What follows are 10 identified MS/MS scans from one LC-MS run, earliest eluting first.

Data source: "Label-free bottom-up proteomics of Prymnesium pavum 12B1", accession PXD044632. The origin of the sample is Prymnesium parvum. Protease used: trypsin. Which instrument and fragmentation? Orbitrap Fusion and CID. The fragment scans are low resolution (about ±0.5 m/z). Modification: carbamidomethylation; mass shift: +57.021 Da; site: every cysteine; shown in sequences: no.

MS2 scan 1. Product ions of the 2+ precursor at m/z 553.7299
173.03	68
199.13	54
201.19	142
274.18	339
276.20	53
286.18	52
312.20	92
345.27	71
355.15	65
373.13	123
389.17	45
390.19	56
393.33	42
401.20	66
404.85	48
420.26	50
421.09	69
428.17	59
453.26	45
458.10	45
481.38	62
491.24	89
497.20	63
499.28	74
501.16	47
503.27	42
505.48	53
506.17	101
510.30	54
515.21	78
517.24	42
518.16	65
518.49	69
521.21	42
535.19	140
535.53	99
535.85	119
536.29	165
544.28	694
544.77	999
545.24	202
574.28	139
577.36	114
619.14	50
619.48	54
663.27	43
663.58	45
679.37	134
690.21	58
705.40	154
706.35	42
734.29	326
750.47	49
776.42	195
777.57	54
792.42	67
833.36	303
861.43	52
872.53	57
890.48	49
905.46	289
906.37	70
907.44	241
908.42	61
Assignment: SGEVDDDDVR
Posterior probability: 99%
Explained intensity: 30%
Order not shown by the fragments: S1-E3, V9-R10
What each peak is: 544.77 = prec-H2O 2+; 274.18 = y2; 734.29 = y6; 833.36 = y7; 373.13 = b4; 345.27 = a4; 355.15 = b4-H2O; 389.17 = y3

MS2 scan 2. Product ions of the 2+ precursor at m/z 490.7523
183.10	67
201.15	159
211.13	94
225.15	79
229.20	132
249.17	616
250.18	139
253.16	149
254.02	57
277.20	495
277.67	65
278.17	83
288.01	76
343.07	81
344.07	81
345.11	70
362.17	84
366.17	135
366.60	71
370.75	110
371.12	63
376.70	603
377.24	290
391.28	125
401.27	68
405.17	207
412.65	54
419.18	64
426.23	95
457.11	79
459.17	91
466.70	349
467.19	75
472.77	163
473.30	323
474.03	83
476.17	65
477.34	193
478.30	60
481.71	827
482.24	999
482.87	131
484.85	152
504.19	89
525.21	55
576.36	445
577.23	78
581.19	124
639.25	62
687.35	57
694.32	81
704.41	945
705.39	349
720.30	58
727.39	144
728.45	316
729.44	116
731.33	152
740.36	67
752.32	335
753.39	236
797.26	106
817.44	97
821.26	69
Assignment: YLQVDSQK
Posterior probability: 99%
Explained intensity: 40%
Order not shown by the fragments: S6-K8
What each peak is: 704.41 = y6; 481.71 = prec-H2O 2+; 249.17 = a2; 277.20 = b2; 576.36 = y5; 705.39 = y6 M+1; 377.24 = a3; 405.17 = b3; 477.34 = y4; 817.44 = y7; 504.19 = b4; 362.17 = y3; 577.23 = y5 M+1; 478.30 = y4 M+1; 687.35 = y6-NH3

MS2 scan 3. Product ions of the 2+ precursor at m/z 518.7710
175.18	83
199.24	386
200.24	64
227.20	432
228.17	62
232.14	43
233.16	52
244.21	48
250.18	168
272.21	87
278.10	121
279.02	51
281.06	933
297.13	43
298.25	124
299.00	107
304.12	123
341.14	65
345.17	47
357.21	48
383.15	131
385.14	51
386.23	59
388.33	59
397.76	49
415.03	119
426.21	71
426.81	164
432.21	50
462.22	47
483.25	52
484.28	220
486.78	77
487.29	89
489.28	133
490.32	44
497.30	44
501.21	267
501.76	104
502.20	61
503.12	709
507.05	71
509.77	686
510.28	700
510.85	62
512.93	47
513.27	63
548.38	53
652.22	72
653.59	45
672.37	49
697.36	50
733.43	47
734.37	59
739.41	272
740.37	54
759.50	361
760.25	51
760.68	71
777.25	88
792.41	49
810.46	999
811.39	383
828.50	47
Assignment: LLASYNAER
Posterior probability: 99%
Explained intensity: 39%
Order not shown by the fragments: S4-Y5, N6-A7
What each peak is: 810.46 = y7; 509.77 = prec-H2O 2+; 227.20 = b2; 199.24 = a2; 811.39 = y7 M+1; 739.41 = y6; 489.28 = y4; 298.25 = b3; 304.12 = y2; 175.18 = y1; 740.37 = y6 M+1; 548.38 = b5; 792.41 = y7-H2O; 733.43 = b7; 462.22 = y8 2+; 490.32 = y4 M+1

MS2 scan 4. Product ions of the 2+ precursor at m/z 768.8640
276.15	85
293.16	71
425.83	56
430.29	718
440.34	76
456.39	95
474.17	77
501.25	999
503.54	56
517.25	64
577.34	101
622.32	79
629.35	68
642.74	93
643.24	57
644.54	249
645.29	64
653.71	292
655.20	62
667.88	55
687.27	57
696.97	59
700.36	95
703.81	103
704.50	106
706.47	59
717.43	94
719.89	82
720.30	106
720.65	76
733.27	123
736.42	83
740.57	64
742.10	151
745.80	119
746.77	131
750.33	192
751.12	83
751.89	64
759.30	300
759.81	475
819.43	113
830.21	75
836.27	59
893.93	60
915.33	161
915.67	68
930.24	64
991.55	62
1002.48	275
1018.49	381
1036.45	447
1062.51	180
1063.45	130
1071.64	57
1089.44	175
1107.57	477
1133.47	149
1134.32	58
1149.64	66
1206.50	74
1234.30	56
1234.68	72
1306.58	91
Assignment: GTTAGFSDEAVAPGTR
Posterior probability: 99%
Explained intensity: 48%
Order not shown by the fragments: T2-A4, D8-V11, P13-G14, T15-R16
What each peak is: 501.25 = y5; 430.29 = y4; 1107.57 = b12; 759.81 = prec-H2O 2+; 1036.45 = b11; 1018.49 = b11-H2O; 1002.48 = y10; 1089.44 = b12-H2O; 915.33 = y9; 276.15 = y2; 622.32 = b7; 1206.50 = y12; 1149.64 = y11; 517.25 = b6-H2O; 740.57 = y15 2+

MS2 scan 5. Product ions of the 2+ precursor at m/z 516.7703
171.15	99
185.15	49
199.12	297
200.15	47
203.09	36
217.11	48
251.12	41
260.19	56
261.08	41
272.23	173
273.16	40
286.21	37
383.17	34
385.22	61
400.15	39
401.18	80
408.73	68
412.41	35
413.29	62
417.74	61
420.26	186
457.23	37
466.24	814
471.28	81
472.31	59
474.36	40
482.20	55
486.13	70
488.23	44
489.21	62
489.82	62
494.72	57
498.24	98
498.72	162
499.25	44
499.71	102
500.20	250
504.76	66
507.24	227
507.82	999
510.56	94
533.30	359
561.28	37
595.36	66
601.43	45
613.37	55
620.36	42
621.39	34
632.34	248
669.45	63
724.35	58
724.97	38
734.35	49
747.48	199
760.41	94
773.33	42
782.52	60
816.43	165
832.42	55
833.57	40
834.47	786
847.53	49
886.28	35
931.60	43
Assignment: TPSDVLCLK
Posterior probability: 99%
Explained intensity: 64%
Order not shown by the fragments: L8-K9
What each peak is: 507.82 = prec-H2O 2+; 466.24 = y8 2+; 834.47 = y7; 533.30 = y4; 199.12 = b2; 500.20 = b5; 632.34 = y5; 747.48 = y6; 420.26 = y3; 816.43 = y7-H2O; 171.15 = a2; 401.18 = b4; 595.36 = b6-H2O; 417.74 = y7 2+; 260.19 = y2; 482.20 = b5-H2O; 613.37 = b6; 931.60 = y8; 773.33 = b7; 286.21 = b3; 383.17 = b4-H2O

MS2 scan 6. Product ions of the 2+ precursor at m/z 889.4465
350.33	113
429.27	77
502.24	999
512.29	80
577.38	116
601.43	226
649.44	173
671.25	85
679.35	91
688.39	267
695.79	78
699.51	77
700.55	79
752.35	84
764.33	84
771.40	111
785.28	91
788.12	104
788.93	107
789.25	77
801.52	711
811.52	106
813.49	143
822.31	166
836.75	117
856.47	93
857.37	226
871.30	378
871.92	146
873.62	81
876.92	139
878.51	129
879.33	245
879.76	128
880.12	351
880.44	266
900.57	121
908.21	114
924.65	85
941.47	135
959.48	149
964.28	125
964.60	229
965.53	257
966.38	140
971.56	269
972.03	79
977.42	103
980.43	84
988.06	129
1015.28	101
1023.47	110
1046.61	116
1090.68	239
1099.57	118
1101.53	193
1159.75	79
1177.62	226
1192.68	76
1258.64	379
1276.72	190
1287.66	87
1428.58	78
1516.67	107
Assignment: YVADTEGAAVLSVPTER
Posterior probability: 90%
Explained intensity: 44%
Order not shown by the fragments: Y1-E6, G7-A8, P14-R17
What each peak is: 502.24 = y4; 801.52 = y7; 1258.64 = b13-H2O; 880.12 = prec-H2O 2+; 971.56 = y9; 688.39 = y6; 1090.68 = b11; 601.43 = y5; 1177.62 = b12; 1276.72 = b13; 959.48 = b10-H2O; 878.51 = b9; 900.57 = y8; 1099.57 = y11; 977.42 = b10; 679.35 = b6; 1159.75 = b12-H2O

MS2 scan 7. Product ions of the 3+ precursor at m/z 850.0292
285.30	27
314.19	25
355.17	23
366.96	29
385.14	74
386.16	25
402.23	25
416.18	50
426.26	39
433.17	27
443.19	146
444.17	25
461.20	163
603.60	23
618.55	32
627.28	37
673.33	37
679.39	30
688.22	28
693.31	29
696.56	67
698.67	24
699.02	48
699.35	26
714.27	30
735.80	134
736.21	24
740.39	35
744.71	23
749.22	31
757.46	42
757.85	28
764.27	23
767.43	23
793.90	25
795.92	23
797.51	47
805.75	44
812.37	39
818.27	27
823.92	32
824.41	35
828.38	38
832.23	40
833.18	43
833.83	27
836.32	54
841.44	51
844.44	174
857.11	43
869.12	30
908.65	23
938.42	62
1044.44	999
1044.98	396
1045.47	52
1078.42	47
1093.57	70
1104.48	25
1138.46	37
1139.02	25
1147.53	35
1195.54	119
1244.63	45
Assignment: ASGGGMPDYGGKPPEGMDPQEWER
Posterior probability: 90%
Explained intensity: 51%
Order not shown by the fragments: A1-S2, G5-M6, P7-D8, G11-K12, P13-E15, G16-D18, P19-R24
What each peak is: 1044.44 = y18 2+; 844.44 = y6; 461.20 = b6; 443.19 = b6-H2O; 735.80 = y12 2+; 1195.54 = y22 2+; 938.42 = y16 2+; 836.32 = b9; 1078.42 = b12; 857.11 = y15 2+; 828.38 = y14 2+; 673.33 = b8; 1138.46 = y20 2+; 1147.53 = y9; 444.17 = b6-H2O M+1

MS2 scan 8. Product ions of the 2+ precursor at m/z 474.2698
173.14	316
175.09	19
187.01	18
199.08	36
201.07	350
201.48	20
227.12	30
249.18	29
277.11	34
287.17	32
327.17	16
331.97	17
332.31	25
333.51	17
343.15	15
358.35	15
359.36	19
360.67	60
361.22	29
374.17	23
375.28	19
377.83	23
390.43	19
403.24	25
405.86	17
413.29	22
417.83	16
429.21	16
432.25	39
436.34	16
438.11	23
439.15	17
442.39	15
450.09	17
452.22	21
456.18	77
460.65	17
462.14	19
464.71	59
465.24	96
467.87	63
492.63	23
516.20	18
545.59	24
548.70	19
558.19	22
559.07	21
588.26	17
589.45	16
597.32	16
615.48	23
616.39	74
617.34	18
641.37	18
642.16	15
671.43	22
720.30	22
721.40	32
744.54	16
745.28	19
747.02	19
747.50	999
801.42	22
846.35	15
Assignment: TVMALVWK
Posterior probability: 99%
Explained intensity: 62%
Order not shown by the fragments: T1-V2
What each peak is: 747.50 = y6; 201.07 = b2; 173.14 = a2; 465.24 = prec-H2O 2+; 616.39 = y5; 432.25 = y3; 332.31 = b3; 403.24 = b4; 545.59 = y4; 615.48 = b6; 801.42 = b7; 617.34 = y5 M+1

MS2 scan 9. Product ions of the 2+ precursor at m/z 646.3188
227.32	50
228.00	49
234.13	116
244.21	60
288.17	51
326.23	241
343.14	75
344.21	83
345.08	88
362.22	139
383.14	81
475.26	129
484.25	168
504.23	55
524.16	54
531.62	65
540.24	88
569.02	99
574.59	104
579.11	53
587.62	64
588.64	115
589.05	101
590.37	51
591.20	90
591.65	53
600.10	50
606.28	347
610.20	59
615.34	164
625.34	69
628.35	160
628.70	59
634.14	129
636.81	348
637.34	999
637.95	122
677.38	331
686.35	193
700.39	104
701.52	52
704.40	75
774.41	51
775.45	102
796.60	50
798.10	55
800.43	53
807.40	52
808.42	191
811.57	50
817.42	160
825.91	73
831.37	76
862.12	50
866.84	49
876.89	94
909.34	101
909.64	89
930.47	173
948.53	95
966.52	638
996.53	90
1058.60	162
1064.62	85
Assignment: DPLGTMAMLQSK
Posterior probability: 99%
Explained intensity: 58%
Order not shown by the fragments: S11-K12
What each peak is: 637.34 = prec-H2O 2+; 966.52 = y9; 606.28 = y5; 677.38 = y6; 326.23 = b3; 686.35 = b7; 808.42 = y7; 930.47 = b9; 484.25 = b5; 615.34 = b6; 1058.60 = b10; 817.42 = b8; 362.22 = y3; 475.26 = y4; 234.13 = y2; 909.34 = y8; 589.05 = y11 2+; 948.53 = y9-H2O; 540.24 = y10 2+; 344.21 = y3-H2O; 383.14 = b4

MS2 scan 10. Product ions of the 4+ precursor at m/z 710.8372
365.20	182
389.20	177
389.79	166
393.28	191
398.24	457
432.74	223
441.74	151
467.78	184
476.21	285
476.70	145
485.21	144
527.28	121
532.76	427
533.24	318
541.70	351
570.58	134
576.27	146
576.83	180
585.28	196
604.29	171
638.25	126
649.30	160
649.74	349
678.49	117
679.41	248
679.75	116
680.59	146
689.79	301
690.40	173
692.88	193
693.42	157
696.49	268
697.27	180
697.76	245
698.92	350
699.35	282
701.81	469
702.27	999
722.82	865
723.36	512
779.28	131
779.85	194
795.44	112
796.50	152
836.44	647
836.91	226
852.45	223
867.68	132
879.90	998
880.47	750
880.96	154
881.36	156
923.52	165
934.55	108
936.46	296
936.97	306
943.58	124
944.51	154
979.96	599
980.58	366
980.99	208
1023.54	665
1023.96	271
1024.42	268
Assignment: QSRPLNVSSISNLFSASDDDKADSMR
Posterior probability: 90%
Explained intensity: 36%
Order not shown by the fragments: Q1-N6, F14-D23, S24-R26
What each peak is: 879.90 = y16 2+; 722.82 = y13 2+; 1023.54 = y19 2+; 836.44 = y15 2+; 979.96 = y18 2+; 398.24 = b7 2+; 541.70 = b10 2+; 698.92 = b13 2+; 936.46 = y17 2+; 696.49 = b6; 585.28 = b11 2+; 393.28 = y3; 441.74 = b8 2+; 485.21 = b9 2+; 779.28 = y14 2+; 795.44 = b7